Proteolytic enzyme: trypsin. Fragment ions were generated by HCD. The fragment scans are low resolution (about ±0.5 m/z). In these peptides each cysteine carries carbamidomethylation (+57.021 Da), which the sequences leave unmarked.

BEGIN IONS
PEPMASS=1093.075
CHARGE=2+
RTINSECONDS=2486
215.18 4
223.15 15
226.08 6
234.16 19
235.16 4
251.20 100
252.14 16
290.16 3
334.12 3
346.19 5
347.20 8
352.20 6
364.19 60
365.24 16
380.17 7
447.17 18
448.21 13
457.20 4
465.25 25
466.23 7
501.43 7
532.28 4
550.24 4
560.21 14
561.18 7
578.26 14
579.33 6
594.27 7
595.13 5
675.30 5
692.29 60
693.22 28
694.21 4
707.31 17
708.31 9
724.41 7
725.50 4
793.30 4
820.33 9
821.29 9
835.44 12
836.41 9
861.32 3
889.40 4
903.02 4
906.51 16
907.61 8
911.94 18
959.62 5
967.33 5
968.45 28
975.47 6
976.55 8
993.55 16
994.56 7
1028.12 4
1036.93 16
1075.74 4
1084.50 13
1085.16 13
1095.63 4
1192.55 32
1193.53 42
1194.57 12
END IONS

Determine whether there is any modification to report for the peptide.
No, there is none to report.

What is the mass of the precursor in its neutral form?
2184.135 Da = 2 × (m/z − 1.00728).

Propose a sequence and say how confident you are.
1) IHITLEQASPQFKPFTGDR, high, 99%

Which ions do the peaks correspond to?
223.15 is a(2), 251.20 is b(2), 290.16 is y(2), 346.19 is b(3)-18, 347.20 is y(3), 364.19 is b(3), 365.24 is b(3) iso1, 447.17 is b(4)-18, 448.21 is y(4), 465.25 is b(4), 466.23 is b(4) iso1, 560.21 is b(5)-18, 578.26 is b(5) or y(5)-17, 675.30 is y(6)-17, 692.29 is y(6), 693.22 is y(6) iso1, 707.31 is b(6), 708.31 is b(6) iso1, 820.33 is y(7), 835.44 is b(7), 889.40 is b(8)-17, 906.51 is b(8), 907.61 is b(8) iso1, 967.33 is y(8), 968.45 is y(17)^2, 975.47 is b(9)-18, 976.55 is b(9)-17, 993.55 is b(9), 994.56 is b(9) iso1, 1095.63 is y(9), 1192.55 is y(10)